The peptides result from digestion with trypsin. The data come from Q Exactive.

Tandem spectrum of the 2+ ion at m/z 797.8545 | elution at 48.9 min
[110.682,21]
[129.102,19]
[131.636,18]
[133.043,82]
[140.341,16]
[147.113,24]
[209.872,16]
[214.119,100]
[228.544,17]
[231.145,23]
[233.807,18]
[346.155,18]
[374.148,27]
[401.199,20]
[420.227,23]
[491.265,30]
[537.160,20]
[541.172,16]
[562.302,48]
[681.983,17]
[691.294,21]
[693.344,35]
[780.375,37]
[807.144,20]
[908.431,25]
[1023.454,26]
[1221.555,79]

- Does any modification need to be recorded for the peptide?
  Yes, as follows: carbamidomethylation on C3 and carbamidomethylation on C12.

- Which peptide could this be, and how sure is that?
  VNC(+57.02)PTDQSMAAC(+57.02)LK (99%)

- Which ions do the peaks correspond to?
  147.113 = y1, 420.227 = y3, 491.265 = y4, 562.302 = y5, 693.344 = y6, 780.375 = y7, 908.431 = y8, 1023.454 = y9, 1221.555 = y11, 691.294 = y12++, 214.119 = b2, 374.148 = b3, 129.102 = y1-H2O, 346.155 = a3, 133.043 = imm C(cam)

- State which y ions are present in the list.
  y1, y3, y4, y5, y6, y7, y8, y9, y11 and y12.